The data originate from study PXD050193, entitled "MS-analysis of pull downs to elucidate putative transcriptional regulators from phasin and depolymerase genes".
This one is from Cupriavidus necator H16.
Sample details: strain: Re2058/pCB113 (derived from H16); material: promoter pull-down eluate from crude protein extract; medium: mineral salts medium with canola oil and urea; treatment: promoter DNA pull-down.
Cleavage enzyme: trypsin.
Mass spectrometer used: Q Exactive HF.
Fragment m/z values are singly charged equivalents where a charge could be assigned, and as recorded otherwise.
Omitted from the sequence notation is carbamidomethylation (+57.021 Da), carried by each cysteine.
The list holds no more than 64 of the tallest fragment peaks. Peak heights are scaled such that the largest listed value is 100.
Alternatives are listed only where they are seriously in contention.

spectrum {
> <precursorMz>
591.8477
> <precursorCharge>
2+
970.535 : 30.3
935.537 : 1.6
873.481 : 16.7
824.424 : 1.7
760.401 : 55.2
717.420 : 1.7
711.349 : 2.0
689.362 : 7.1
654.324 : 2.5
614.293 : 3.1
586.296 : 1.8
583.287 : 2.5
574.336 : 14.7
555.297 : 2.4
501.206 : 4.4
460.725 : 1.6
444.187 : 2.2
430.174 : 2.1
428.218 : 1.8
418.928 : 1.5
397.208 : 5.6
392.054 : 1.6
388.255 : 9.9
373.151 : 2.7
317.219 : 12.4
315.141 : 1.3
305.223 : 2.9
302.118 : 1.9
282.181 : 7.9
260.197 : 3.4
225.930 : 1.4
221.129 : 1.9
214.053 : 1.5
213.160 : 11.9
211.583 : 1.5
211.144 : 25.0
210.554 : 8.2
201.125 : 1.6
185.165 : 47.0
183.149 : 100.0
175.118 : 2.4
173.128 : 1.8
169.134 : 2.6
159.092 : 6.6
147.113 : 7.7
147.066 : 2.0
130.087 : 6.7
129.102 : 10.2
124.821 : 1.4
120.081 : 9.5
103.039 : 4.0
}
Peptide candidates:
- VLPIADWAGLK 0.99
Modified residues: none | Molecular formula: C57H91N13O14 | Monoisotopic mass: 1181.6808 Da | Mass error: +0.0 ppm | Source protein: Nitrite reductase (nirS, Q0JYW5) | Residues: 475-485 | Protein's organism: Cupriavidus necator | Measured neutral mass: 1181.681 Da | Residues the ladder does not order: V1-L2
Assignments: [(147.113, "y1 +K"), (260.197, "y2 +L"), (317.219, "y3 +G"), (388.255, "y4 +A"), (574.336, "y5 +W"), (689.362, "y6 +D"), (760.401, "y7 +A"), (873.481, "y8 +I"), (970.535, "y9 +P"), (213.160, "b2 +VL"), (129.102, "y1-H2O"), (130.087, "y1-NH3"), (185.165, "a2"), (183.149, "internal-LP-CO"), (211.144, "internal-LP"), (282.181, "internal-PIA"), (373.151, "internal-ADW"), (397.208, "internal-PIAD"), (430.174, "internal-DWAG"), (444.187, "internal-ADWA"), (583.287, "internal-PIADW"), (654.324, "internal-PIADWA"), (159.092, "imm(W)")]